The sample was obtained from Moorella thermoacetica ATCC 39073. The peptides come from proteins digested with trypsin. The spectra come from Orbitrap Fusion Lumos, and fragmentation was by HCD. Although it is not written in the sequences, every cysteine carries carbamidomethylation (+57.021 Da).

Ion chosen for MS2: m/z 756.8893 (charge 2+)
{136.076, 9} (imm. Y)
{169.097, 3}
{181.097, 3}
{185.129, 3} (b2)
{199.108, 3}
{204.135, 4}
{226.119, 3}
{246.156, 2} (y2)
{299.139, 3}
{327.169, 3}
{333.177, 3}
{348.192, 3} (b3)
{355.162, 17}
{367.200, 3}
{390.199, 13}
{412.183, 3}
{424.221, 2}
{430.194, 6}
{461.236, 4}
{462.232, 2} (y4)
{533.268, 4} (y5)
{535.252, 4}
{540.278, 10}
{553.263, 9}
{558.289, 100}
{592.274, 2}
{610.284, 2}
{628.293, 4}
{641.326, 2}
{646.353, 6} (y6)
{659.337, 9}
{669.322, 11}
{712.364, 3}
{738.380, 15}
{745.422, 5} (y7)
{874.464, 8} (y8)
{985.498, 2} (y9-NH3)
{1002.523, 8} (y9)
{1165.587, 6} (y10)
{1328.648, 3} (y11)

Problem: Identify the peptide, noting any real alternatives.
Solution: IAYYQEVLASEAR, 99%

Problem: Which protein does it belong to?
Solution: DNA gyrase subunit A (gyrA, Q2RMJ1), residues 459 to 471 (not unique: other genes encoding it, 1).

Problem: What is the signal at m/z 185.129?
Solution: Assignment for m/z 185.129: b2, i.e. the first 2 residues (IA), charge 1+.

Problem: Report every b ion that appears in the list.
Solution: b2 and b3.

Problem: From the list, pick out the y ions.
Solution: y2, y4, y5, y6, y7, y8, y9, y10 and y11.